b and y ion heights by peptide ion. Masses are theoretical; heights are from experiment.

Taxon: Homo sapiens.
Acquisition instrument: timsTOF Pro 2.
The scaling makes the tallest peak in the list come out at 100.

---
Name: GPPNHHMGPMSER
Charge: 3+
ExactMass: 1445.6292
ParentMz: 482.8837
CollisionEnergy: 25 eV
mz: [304.162, 310.147, 338.658, 386.171, 391.194, 404.178, 463.208, 472.707, 503.236, 541.237, 598.258, 619.287, 640.295, 646.785, 676.308, 695.311, 807.349, 944.408]
intensity: [25, 28, 29, 29, 24, 28, 36, 24, 17, 76, 27, 62, 7, 100, 35, 40, 6, 15]
label: ["y2+", "y5++", "y6++", "b7++", "y3+", "y7++", "b9++", "y8++", "b5+", "y9++", "y10++", "y5+", "b6+", "y11++", "y6+", "y12++", "y7+", "y8+"]

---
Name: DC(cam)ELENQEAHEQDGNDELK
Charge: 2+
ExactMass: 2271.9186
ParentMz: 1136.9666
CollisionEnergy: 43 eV
mz: [389.239, 405.107, 518.192, 675.331, 889.336]
intensity: [92, 77, 100, 56, 46]
label: ["y3+", "b3+", "b4+", "y6+", "b7+"]

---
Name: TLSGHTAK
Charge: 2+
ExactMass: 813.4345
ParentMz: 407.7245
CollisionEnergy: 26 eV
mz: [215.139, 319.198, 456.257, 496.251, 513.278, 600.310, 713.394]
intensity: [21, 18, 24, 16, 31, 100, 18]
label: ["b2+", "y3+", "y4+", "b5+", "y5+", "y6+", "y7+"]

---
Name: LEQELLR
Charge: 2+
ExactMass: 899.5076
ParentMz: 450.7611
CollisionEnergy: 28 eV
mz: [243.134, 288.203, 371.193, 401.287, 530.330, 613.319, 658.388, 787.431]
intensity: [15, 18, 7, 15, 45, 12, 100, 36]
label: ["b2+", "y2+", "b3+", "y3+", "y4+", "b5+", "y5+", "y6+"]